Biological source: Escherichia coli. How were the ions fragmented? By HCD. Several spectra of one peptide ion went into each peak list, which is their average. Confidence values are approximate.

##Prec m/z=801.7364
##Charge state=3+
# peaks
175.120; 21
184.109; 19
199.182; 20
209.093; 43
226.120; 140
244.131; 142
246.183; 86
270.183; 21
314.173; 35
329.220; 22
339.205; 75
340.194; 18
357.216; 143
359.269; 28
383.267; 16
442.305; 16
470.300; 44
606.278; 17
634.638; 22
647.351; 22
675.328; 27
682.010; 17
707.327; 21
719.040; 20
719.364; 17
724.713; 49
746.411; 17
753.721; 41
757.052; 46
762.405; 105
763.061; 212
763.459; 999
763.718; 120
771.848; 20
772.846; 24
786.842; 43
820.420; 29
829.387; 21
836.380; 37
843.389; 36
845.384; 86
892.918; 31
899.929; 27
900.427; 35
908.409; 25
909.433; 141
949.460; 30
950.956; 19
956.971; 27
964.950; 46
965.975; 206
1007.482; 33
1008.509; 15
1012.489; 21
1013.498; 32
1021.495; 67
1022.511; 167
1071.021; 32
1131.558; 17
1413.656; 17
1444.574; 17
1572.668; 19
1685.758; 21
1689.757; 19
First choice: DKIIKFEGC[+57.0215]YHGHADC[+57.0215]LLVK
Certainty: 0.90
Molecular formula: C107H167N29O30S2; Monoisotopic mass: 2402.1875 Da; Explained intensity: 18%; Bond coverage: 5 of 19; Source protein: Glutamate-1-semialdehyde 2,1-aminomutase (hemL, P23893); Residues: 133-152; Species: Escherichia coli; Order not fixed by the main ion series: D1-K2, K5-L17, V19-K20
Assigned peaks: 246.183 (y2), 359.269 (y3), 244.131 (b2), 357.216 (b3), 470.300 (b4), 226.120 (b2-H2O), 339.205 (b3-H2O), 340.194 (b3-NH3), 329.220 (a3), 442.305 (a4)